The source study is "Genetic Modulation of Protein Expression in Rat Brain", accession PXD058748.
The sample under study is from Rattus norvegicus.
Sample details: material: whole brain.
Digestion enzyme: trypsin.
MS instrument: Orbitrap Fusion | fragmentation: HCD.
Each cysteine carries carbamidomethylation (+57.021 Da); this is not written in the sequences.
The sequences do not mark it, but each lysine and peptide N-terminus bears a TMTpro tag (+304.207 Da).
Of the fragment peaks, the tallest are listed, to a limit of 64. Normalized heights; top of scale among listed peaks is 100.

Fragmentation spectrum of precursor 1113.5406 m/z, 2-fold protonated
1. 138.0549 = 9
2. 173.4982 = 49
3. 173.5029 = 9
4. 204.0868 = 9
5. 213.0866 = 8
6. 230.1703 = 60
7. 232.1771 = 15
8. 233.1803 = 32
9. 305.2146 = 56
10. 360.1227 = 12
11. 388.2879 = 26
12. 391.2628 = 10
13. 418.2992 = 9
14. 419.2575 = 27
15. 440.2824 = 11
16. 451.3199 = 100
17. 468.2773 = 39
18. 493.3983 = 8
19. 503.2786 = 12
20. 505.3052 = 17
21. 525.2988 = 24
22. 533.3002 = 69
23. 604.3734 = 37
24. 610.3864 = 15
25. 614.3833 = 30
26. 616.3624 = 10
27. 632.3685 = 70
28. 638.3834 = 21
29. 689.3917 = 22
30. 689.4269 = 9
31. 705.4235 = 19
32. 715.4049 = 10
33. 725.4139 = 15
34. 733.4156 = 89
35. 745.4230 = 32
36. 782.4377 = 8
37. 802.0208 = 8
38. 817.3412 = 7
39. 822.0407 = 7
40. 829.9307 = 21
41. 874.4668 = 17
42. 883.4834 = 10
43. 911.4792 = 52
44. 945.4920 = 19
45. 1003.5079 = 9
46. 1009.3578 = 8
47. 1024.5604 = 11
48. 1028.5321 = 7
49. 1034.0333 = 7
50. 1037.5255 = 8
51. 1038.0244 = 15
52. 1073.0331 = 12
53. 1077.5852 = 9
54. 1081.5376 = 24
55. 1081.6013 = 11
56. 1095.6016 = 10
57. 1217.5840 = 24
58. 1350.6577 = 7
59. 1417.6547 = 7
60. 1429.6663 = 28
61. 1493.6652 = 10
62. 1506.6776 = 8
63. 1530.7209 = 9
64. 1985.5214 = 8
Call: NNVTPDM[Oxidation]MEEMYK - 55% / NNVTPDMM[Oxidation]EEMYK - 40%
Same sequence; the site is what is uncertain.
Neutral mass: 2225.067 Da
Annotated peaks, taking the likeliest candidate: y1 451.32, b4 733.42, b3 632.37, b2 533.30, cleaved tag 305.21, a3 604.37, y3 745.42, y2 614.38, y9-CH4SO 1429.67, b1 419.26, p-CH4SO²⁺ 1081.54, y7-CH4SO 1217.58, a4 705.42, b6 945.49, a2 505.31, y4 874.47, internal PDM[Oxidation] 360.12, y9 1493.67, a1 391.26, b4-H2O 715.40, y5 1003.51, y10-CH4SO 1530.72, b10-CH4SO 1417.65, b7-CH4SO 1028.53